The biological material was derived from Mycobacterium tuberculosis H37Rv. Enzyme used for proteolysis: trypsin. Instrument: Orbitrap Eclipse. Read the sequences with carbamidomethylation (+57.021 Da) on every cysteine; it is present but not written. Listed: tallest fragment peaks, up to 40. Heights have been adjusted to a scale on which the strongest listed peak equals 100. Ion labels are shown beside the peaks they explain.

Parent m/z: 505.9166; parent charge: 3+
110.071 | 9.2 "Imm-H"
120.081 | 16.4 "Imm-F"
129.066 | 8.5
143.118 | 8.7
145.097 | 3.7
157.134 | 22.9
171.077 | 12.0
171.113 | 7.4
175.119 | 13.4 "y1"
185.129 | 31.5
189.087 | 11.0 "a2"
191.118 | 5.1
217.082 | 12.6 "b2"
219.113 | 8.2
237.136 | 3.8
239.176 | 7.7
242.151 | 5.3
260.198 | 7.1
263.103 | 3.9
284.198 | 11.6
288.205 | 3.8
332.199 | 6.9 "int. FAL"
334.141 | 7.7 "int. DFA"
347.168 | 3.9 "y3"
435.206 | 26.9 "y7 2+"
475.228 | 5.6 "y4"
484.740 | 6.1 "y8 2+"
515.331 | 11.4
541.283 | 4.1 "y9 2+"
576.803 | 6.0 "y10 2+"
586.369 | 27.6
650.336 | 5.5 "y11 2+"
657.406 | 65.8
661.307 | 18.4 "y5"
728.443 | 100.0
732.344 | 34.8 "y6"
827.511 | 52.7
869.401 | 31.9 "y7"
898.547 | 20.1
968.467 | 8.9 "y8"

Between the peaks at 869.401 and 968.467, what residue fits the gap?
Gap 99.066: valine (V), residue mass 99.068.

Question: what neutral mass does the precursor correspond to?
1514.728 Da = 3 × (m/z − 1.00728).

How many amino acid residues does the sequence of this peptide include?
The peptide has 13 residues.

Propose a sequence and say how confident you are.
1. TDFALVHAWQGDR, 99%
Probable co-eluting peptide: LAVAAANLLR (2+, m/z 506.32): b2 185.13, b3 284.20, y2 288.21, y4 515.33, y5 586.37, y6 657.41, y7 728.44, y8 827.51, y9 898.55